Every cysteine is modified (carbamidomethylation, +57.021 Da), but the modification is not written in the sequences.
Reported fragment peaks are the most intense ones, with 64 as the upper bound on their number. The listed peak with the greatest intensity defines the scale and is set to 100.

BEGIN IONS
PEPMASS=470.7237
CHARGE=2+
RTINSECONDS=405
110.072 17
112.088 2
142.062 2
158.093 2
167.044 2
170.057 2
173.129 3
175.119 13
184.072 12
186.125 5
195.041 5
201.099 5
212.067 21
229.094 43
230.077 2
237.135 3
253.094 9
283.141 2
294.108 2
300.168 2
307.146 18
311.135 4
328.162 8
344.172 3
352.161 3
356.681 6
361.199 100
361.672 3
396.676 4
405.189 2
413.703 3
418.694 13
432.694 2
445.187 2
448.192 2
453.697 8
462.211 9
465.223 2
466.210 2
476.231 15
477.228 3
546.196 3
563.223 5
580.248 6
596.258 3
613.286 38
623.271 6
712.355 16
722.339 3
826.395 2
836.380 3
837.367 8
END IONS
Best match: NNVHDWR
Confidence in the match: very strong, 99%
Mods: none | Formula: C40H57N15O12 | Intensity explained: 79% | Measured neutral mass: 939.433 Da | Stretches of unproven order: none
Marked peaks:
175.12: y_1
361.20: y_2
476.23: y_3
613.29: y_4
307.15: y_4(2+)
712.36: y_5
356.68: y_5(2+)
826.40: y_6
413.70: y_6(2+)
229.09: b_2
328.16: b_3
465.22: b_4
580.25: b_5
158.09: y_1-NH3
344.17: y_2-NH3
596.26: y_4-NH3
405.19: y_6-NH3(2+)
212.07: b_2-NH3
311.14: b_3-NH3
448.19: b_4-NH3
563.22: b_5-NH3
201.10: a_2
300.17: a_3
462.21: precursor-NH3(2+)
237.14: internal VH
253.09: internal HD
352.16: internal VHD
110.07: immonium H
112.09: immonium R-NH3

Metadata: Origin (species): Homo sapiens. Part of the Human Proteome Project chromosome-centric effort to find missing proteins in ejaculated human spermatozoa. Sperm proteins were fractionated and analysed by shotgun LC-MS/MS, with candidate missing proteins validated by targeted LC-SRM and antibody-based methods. Recorded for this sample: material: ejaculated spermatozoa. Digestion: trypsin. Frag. method: HCD.